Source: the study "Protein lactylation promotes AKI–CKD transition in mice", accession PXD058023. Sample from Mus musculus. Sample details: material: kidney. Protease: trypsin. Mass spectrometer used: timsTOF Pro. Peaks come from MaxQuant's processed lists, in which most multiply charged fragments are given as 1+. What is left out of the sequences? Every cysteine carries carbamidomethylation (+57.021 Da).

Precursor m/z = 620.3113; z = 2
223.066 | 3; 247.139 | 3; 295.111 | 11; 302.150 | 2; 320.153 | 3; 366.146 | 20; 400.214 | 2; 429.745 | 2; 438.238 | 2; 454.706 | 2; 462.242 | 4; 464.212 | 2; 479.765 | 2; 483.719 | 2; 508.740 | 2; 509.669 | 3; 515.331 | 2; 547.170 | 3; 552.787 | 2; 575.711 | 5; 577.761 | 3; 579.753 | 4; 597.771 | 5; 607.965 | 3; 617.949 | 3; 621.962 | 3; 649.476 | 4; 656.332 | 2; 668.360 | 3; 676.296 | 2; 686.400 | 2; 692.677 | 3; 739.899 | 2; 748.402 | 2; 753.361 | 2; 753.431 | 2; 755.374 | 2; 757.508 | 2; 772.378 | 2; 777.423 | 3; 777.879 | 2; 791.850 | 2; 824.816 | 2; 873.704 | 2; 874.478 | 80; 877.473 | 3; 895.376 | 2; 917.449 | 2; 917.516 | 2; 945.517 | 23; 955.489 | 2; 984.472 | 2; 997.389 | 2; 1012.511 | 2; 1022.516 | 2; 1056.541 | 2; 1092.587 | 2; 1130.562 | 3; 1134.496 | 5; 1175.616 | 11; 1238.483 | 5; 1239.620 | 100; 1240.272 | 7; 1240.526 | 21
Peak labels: 462.24 y(3) +TWR, 777.42 y(5) +TK(hib), 874.48 y(6) +P, 945.52 y(7) +A, 1092.59 y(8) +F, 295.11 b(2) +M(ox)F, 366.15 b(3) +A, 302.15 b(3)-CH4SO, 1239.62 prec
Assignment: M(ox)FAPTK(hib)TWR
Match probability: 90%
Other contenders: none in contention
Mods: oxidation on M1 and hydroxyisobutyrylation on K6; Calculated monoisotopic mass: 1238.6118 Da; Error: -3.0 ppm; Backbone bonds with an ion: 5 of 8; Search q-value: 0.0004; From protein: Large ribosomal subunit protein uL4 (Rpl4, Q9D8E6); Residues whose order the peaks leave open: T5-K6, T7-R9